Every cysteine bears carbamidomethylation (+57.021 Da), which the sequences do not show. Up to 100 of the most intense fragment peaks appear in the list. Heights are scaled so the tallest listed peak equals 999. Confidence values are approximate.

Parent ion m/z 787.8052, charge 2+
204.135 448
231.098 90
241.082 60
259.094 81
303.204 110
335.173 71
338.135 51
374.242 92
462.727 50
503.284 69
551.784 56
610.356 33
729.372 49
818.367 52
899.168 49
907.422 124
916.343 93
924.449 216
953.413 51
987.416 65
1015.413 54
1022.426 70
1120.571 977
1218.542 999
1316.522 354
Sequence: EEPVS[Phospho]S[Phospho]GPEEAVGK (99%)
PTMs: phosphorylation on S5 and phosphorylation on S6
Cleavages seen: 7 of 13
Taxon: Homo sapiens
Observed mass: 1573.596 Da
Residues whose order the peaks leave open: P3-S5, S6-G7, P8-E9, G13-K14
Ions assigned: [(204.135, "y2"), (303.204, "y3"), (374.242, "y4"), (503.284, "y5"), (729.372, "y7"), (953.413, "y9"), (1316.522, "y12"), (259.094, "b2"), (1022.426, "y10-H3PO4"), (1218.542, "y12-H3PO4"), (241.082, "b2-H2O"), (338.135, "b3-H2O"), (231.098, "a2")]

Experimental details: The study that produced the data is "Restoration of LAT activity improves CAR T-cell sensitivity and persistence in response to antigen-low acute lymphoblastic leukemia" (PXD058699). In terms of species, the sample is from Homo sapiens. Proteolysis was carried out with trypsin. What were the spectra measured on? Q Exactive HF-X. These are deconvoluted peaks, so an ion of higher charge, the precursor included, can appear at its 1+ m/z.